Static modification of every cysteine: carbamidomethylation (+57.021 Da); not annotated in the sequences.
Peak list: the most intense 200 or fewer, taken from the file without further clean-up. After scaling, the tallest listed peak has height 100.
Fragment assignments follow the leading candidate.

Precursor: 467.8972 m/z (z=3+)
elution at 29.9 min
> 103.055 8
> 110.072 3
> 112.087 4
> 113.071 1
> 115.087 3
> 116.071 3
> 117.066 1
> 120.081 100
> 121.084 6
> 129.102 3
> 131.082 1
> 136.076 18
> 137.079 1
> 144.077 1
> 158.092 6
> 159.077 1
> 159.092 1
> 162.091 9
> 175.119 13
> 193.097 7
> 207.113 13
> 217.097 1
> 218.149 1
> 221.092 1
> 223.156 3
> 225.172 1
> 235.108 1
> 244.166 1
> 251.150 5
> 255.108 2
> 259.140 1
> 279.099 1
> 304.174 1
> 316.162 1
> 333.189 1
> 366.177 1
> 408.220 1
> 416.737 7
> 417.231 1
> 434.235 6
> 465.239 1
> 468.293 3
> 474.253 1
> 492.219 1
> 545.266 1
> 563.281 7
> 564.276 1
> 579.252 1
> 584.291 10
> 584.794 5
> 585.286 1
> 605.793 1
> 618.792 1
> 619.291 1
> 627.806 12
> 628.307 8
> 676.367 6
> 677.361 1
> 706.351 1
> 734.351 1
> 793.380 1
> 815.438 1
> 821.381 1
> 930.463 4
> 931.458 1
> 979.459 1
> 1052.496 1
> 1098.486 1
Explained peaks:
175.119 y1
333.189 y3
434.235 y4
563.281 y5
676.367 y6
416.737 y7^2+
474.253 y8^2+
584.291 y10^2+
627.806 y11^2+
235.108 b2
158.092 y1-NH3
259.140 y2-NH3
316.162 y3-NH3
545.266 y5-H2O
815.438 y7-NH3
408.220 y7-NH3^2+
930.463 y8-NH3
465.239 y8-H2O^2+
217.097 b2-H2O
207.113 a2
131.082 int TG-CO
159.077 int TG
193.097 int GY-CO
221.092 int GY
279.099 int YD
492.219 int GYDR
112.087 imm(R-NH3)
120.081 imm(F)
136.076 imm(Y)
121.084 imm(F) M+1
137.079 imm(Y) M+1
584.794 y10^2+ M+1
628.307 y11^2+ M+1
931.458 y8-NH3 M+1
Assignment: FSGYDRIETGTR, probability 0.99
Chemical formula: C60H92N18O21
Theoretical neutral mass: 1400.6684 Da
Mass error: +0.9 ppm
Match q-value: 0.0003
Measured neutral mass: 1400.670 Da
Order not shown by the fragments: G3-Y4, G10-T11

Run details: The biological source of the sample is Hyphomicrobium sp. MC8b. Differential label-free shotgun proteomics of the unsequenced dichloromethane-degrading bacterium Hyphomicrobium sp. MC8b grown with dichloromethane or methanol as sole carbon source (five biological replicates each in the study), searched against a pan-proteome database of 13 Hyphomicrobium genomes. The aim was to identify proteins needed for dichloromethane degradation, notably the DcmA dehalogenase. Experimental condition: strain: MC8b; material: cells; medium: mineral minimal medium; time: exponential phase; genome: PRJEB40967. Digestion was done with trypsin. The experiment used Q Exactive HF as its mass spectrometer.